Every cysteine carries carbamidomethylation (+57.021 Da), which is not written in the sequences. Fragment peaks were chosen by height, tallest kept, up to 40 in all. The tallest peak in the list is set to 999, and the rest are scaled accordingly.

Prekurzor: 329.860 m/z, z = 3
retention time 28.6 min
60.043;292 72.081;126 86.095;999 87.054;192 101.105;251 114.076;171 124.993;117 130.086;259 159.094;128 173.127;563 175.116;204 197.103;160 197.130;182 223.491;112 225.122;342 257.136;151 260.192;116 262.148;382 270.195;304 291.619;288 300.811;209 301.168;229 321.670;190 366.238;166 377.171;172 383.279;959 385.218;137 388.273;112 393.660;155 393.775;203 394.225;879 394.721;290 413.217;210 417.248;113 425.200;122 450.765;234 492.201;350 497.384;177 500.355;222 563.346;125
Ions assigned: immonium S at 60.043; immonium L/I at 86.095; y1 at 175.116; y2 at 262.148; b2 at 270.195; y3 at 377.171; b3 at 383.279; y4 at 492.201
Matches: {"RLLLDDSR": "very strong"}
Modified residues: none
Share of listed intensity explained: 35%
Bonds covered: 6 of 7
Protein: Lysosomal alpha-mannosidase (L484_008686, W9R0K3)
Residues: 693-700
Measured neutral mass: 986.558 Da
Order taken from the database: R1-L2

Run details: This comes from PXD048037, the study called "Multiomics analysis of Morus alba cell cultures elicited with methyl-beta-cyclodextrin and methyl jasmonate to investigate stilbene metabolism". Material from Morus alba was analysed. Sample conditions: material: suspension culture cells; extract: total protein, phenol extraction, tryptic digest; time: 72 h. Cleavage enzyme: trypsin. Spectra from 6550 iFunnel Q-TOF LC/MS, fragmentation method CID.